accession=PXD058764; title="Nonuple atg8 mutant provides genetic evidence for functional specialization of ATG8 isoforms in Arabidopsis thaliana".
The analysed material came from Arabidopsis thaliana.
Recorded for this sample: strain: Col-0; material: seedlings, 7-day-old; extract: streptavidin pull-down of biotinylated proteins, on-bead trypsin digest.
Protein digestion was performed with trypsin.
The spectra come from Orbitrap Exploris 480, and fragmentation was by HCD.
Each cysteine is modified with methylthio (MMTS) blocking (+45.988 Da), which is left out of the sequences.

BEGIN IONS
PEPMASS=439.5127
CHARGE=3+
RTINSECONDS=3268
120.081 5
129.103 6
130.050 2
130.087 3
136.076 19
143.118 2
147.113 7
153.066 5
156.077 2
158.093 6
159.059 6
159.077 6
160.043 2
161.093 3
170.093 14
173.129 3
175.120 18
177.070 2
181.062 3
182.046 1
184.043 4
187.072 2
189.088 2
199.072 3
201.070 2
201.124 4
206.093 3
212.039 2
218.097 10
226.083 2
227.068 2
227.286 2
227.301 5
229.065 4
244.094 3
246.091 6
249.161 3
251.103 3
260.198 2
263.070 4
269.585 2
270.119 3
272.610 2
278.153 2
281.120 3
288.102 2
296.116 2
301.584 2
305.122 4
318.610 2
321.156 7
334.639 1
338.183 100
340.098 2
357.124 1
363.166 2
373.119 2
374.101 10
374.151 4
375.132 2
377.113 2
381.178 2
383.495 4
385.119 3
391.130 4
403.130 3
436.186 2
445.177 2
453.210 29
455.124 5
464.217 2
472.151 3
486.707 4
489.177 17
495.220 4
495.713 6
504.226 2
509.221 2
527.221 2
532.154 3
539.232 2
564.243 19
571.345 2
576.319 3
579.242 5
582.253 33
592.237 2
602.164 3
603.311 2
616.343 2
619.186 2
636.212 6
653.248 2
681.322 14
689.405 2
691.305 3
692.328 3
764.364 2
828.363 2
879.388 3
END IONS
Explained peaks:
175.120 → y1
338.183 → y2
453.210 → y3
582.253 → y4
681.322 → y5
828.363 → y6
246.091 → b2
374.151 → b3
489.177 → b4
636.212 → b5
158.093 → y1-NH3
321.156 → y2-NH3
436.186 → y3-NH3
564.243 → y4-H2O
764.364 → y6-CH4SO
879.388 → y7-CH4SO
527.221 → y8-H2O^2+
229.065 → b2-NH3
357.124 → b3-NH3
472.151 → b4-NH3
619.186 → b5-NH3
218.097 → a2
244.094 → int QD
263.070 → int DM[+15.9949]
375.132 → int MQD
391.130 → int QDM[+15.9949]
136.076 → Imm-Y
Ranked matches:
  NMQDM[+15.9949]VEDYR, confident, 99%
Modifications: oxidation on M5; Formula: C52H81N15O21S2; Mass error: -0.8 ppm; Intensity explained: 59%; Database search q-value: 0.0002; From protein: Keratin, type II cytoskeletal 1 (KRT1, P04264); Protein positions: 258-267; Species: Homo sapiens; Measured neutral mass: 1315.516 Da; Order taken from the database: N1-M2